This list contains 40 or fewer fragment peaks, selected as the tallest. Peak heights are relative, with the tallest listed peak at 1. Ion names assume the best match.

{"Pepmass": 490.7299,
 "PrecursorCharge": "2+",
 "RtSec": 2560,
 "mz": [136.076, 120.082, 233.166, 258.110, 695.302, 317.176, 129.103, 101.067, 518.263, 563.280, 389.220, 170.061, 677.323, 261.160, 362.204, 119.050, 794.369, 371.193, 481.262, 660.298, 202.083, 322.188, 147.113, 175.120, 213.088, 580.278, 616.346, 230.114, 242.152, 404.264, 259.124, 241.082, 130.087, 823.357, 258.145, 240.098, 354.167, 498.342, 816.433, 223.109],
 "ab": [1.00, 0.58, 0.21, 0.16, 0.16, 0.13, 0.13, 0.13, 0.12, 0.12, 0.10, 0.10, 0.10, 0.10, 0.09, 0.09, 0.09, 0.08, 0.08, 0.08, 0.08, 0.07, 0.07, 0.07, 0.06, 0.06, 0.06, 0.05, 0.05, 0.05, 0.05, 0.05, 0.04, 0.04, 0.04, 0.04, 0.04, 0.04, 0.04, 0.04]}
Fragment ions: [(120.082, "F immonium"), (175.120, "y1+"), (322.188, "y2+"), (580.278, "y4+"), (695.302, "y5+"), (794.369, "y6+")]
Suggested sequence: WVDEEFR - 0.99
Mods: none
Molecular formula: C45H61N11O14
Calculated mass: 979.4399 Da
Error: +5.4 ppm
Matched intensity: 22%
Bonds covered: 5 of 6
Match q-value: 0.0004
Precursor neutral mass: 979.445 Da

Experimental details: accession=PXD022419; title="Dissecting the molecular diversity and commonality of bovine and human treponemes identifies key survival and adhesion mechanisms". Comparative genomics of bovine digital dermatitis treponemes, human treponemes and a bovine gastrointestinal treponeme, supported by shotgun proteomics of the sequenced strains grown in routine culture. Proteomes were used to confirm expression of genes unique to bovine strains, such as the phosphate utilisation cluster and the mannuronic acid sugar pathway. The sample: organism: Treponema sp. T19; material: cell pellet. Enzyme used for proteolysis: trypsin. The instrument used was Q Exactive.